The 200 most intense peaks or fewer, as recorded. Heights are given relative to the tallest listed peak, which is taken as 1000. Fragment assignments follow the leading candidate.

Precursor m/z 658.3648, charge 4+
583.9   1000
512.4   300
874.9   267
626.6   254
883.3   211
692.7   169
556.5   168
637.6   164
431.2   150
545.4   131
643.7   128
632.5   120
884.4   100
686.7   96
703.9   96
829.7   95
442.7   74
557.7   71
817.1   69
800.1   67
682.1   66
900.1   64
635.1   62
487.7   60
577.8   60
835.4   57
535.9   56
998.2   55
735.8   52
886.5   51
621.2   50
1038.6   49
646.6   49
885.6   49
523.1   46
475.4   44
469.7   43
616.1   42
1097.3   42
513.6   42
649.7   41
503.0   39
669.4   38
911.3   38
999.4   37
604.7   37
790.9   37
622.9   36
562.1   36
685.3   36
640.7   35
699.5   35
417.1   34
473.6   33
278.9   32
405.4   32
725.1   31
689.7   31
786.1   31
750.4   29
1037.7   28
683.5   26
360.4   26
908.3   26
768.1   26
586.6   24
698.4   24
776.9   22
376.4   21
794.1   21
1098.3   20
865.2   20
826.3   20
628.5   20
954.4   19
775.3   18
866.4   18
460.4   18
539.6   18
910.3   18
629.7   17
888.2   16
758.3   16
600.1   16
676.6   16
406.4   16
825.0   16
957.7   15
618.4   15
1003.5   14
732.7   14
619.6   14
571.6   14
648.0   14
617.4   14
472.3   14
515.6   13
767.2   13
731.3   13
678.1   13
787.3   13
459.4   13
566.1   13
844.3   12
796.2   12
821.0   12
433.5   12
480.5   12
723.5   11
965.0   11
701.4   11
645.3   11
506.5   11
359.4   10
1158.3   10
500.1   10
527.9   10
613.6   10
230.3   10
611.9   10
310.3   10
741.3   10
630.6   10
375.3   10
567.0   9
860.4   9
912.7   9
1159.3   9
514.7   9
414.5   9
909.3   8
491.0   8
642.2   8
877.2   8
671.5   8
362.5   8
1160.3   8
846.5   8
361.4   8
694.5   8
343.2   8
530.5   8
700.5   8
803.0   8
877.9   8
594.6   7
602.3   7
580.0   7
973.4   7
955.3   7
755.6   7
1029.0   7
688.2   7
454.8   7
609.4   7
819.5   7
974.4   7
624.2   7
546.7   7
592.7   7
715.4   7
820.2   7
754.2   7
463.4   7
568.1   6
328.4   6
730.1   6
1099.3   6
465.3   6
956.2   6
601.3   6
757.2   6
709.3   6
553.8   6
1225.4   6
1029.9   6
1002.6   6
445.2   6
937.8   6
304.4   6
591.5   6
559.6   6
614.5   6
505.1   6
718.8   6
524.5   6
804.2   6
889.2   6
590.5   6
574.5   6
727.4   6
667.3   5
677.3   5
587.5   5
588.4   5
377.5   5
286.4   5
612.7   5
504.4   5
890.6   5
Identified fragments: 360.4 = y(4) | 556.5 = y(6) | 883.3 = y(9) | 682.1 = y(13)(2+) | 794.1 = y(15)(2+) | 829.7 = y(16)(2+) | 626.6 = b(4) | 431.2 = b(6)(2+) | 512.4 = b(12)(3+) | 817.1 = b(13)(2+) | 545.4 = b(13)(3+) | 874.9 = b(14)(2+) | 692.7 = b(17)(3+) | 361.4 = y(4) isotope | 884.4 = y(9) isotope
Plausible peptides:
1) [TMT6plex]-ALVLPHIASHHQVDPTEPVGGAR, probability 99%
PTMs: a TMT 6/10/11-plex tag on the N-terminus
Formula: C114[13C]4H189N34[15N]O33
Bond coverage: 10 of 22
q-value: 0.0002
Species: Homo sapiens
Neutral mass: 2629.430 Da
Order taken from the database: A1-L4, P5-H6, S9-H10, H11-Q12, P15-E17, P18-V19, G20-R23

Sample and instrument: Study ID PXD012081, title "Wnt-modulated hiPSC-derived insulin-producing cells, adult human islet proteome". The sample was taken from Homo sapiens. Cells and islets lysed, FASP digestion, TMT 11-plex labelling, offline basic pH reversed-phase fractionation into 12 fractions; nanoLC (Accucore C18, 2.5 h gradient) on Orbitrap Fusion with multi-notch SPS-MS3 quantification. Sample conditions: run type: fraction series; material: hiPSC-derived pancreatic endocrine cells and adult pancreatic islets (mixed in TMT pool); extract: basic pH reversed-phase peptide fraction. enzyme=trypsin. Instrument: Orbitrap Fusion, CID. Expect fragment mass errors of up to 0.5 m/z.